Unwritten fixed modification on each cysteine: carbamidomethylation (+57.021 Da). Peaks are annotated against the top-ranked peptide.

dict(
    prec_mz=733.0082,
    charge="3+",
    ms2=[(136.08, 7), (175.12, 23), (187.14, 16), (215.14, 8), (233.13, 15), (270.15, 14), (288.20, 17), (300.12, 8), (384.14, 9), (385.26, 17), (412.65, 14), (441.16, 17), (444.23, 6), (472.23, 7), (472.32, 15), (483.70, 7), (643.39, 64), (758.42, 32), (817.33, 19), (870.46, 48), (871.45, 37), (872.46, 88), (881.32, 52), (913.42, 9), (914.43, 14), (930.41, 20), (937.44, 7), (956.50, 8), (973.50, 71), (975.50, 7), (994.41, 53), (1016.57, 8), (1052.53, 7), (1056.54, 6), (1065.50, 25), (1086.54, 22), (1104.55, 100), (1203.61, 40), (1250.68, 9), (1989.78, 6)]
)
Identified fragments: y1 at 175.12, y2 at 288.20, y4 at 472.32, y6 at 643.39, y7 at 758.42, y8 at 872.46, y9 at 973.50, y10 at 1104.55, y11 at 1203.61, b8 at 881.32, b9 at 994.41, y10-18 at 1086.54, a2 at 233.13
Peptide: M(ox)LMDPM(diox)GGIVMTNDGNAILR (toss-up); else M(ox)LM(diox)DPMGGIVMTNDGNAILR (long shot); else MLM(diox)DPM(ox)GGIVMTNDGNAILR (long shot)
The site of the modification is ambiguous.
Precursor neutral mass: 2196.003 Da

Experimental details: Species in the dataset: Spodoptera frugiperda and Trichoplusia ni. Recorded for this sample: strain: High Five; material: cells; extract: tryptic peptides, high pH reversed-phase prefractionated; method: MaxQuant Andromeda peak list, HCD FTMS. Proteolysis: trypsin. Multiply charged fragments may be listed at their singly charged m/z, since the data were charge-deconvoluted.